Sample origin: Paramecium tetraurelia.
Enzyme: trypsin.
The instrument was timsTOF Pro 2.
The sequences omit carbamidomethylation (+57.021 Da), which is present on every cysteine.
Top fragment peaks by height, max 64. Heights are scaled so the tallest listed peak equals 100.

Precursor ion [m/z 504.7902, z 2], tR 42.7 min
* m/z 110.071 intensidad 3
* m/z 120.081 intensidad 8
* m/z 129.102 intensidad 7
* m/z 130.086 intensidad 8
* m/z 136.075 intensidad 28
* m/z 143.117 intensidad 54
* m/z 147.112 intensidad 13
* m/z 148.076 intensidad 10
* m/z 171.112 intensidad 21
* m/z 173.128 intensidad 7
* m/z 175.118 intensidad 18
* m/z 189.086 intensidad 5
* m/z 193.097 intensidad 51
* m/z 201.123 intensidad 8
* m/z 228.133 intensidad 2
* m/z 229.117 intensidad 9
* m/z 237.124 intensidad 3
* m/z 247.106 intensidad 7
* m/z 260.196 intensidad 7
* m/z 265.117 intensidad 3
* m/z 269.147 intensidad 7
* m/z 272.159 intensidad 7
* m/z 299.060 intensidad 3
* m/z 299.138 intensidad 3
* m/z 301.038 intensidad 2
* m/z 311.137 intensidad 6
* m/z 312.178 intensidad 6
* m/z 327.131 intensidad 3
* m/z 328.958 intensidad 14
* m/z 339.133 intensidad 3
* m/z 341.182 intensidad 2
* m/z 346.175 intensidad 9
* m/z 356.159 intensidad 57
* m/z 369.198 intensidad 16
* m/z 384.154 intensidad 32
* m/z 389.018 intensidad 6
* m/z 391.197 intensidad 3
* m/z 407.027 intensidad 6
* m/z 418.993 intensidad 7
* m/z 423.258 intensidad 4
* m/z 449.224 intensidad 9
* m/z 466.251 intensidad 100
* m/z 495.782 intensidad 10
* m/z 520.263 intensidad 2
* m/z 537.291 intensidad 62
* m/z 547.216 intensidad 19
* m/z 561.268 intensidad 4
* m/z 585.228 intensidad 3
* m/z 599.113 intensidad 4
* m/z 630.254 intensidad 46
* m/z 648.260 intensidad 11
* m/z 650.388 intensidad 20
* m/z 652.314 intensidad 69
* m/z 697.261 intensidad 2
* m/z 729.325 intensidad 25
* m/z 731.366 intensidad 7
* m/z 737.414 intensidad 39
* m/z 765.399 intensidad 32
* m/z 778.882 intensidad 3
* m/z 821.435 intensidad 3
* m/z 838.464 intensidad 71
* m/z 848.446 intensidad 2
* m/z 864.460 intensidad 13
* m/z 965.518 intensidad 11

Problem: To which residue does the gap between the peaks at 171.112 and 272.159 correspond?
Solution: The gap amounts to 101.047; the matching residue is threonine (T) at residue mass 101.048.

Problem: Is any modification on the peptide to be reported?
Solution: None to report.

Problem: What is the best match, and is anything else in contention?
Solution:
1) GLTSINYIK (secure, 99%)

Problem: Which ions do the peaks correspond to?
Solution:
147.112  y1 +K
260.196  y2 +I
423.258  y3 +Y
650.388  y5 +IN
737.414  y6 +S
838.464  y7 +T
171.112  b2 +GL
272.159  b3 +T
129.102  y1-H2O
130.086  y1-NH3
821.435  y7-NH3
341.182  b4-H2O
731.366  b7-H2O
143.117  a2
495.782  precursor-H2O 2+
391.197  INY internal
136.075  imm. Y

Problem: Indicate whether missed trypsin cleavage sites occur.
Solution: Count: 0.

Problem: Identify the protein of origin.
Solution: Uncharacterized protein (GSPATT00005850001, A0BZN1), residues 80 to 88.